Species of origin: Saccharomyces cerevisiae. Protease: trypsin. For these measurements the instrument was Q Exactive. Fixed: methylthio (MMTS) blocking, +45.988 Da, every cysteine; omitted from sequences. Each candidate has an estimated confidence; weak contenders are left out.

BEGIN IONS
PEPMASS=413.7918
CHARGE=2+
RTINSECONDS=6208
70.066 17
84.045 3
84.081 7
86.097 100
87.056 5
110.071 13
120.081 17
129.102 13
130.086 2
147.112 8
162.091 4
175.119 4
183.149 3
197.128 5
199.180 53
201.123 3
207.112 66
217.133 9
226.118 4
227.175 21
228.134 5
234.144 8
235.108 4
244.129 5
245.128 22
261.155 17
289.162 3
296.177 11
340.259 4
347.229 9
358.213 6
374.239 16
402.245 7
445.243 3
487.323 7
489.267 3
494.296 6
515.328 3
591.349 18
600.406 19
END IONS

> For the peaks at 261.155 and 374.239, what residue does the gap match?
For a gap of 113.084, the match is leucine or isoleucine (L/I), with residue mass 113.084.

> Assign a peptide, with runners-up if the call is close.
LILILNK, probable

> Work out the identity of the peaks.
y1 +K at 147.112 | y2 +N at 261.155 | y3 +L at 374.239 | y4 +I at 487.323 | y5 +L at 600.406 | b2 +LI at 227.175 | b3 +L at 340.259 | y1-H2O at 129.102 | y1-NH3 at 130.086 | y2-NH3 at 244.129 | a2 at 199.180 | internal LN at 228.134 | immonium K-NH3 at 84.081 | immonium L/I at 86.097 | immonium N at 87.056

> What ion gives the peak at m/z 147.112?
Peak at m/z 147.112, assigned y1: the last residue (K), charge 1+.

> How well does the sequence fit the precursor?
m/z (calc) = 413.7917; error = +0.3 ppm.

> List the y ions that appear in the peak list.
y1, y2, y3, y4 and y5.

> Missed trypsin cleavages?
Missed sites: 0.